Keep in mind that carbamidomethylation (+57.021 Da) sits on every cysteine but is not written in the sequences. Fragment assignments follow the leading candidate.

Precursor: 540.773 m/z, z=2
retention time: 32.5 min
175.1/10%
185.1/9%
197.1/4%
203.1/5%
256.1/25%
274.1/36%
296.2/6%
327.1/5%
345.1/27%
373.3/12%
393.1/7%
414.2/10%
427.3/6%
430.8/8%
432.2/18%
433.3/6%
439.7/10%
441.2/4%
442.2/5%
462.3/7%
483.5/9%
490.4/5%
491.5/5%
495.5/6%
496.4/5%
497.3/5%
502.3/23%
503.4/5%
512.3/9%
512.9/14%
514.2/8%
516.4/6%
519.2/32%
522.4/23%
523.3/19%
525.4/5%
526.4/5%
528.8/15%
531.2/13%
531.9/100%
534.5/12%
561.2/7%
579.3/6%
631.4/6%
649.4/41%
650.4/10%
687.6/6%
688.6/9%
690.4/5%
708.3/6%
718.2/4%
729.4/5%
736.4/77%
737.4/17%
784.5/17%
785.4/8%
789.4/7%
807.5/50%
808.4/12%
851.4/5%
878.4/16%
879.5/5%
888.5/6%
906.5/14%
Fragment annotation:
373.3,y(3) +VVR
502.3,y(4) +E
649.4,y(5) +F
736.4,y(6) +S
807.5,y(7) +A
878.4,y(8) +A
439.7,y(8)²⁺
483.5,y(9)²⁺ +S
203.1,b(2) +DS
345.1,b(4) +AA
432.2,b(5) +S
579.3,b(6) +F
708.3,b(7) +E
906.5,b(9) +VV
631.4,y(5)-H2O
430.8,y(8)-H2O²⁺
185.1,b(2)-H2O
256.1,b(3)-H2O
327.1,b(4)-H2O
414.2,b(5)-H2O
561.2,b(6)-H2O
690.4,b(7)-H2O
888.5,b(9)-H2O
175.1,y(1) or a(2)
274.1,b(3) or y(2)
531.9,precursor-H2O²⁺
433.3,b(5) iso1
503.4,y(4) iso1
650.4,y(5) iso1
737.4,y(6) iso1
808.4,y(7) iso1
879.5,y(8) iso1
Putative IDs:
1. DSAASFEVVR 99%
Modified residues: none
Calculated monoisotopic mass: 1079.5247 Da
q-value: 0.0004
Neutral mass: 1079.531 Da
Order not shown by the fragments: none

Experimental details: Experimental condition: run type: standard; material: synthetic tryptic peptide pool. MS/MS on Orbitrap Fusion ETD, fragmentation by CID. Low-resolution MS/MS; allow 0.5 m/z on fragment masses. Material: synthetic peptides.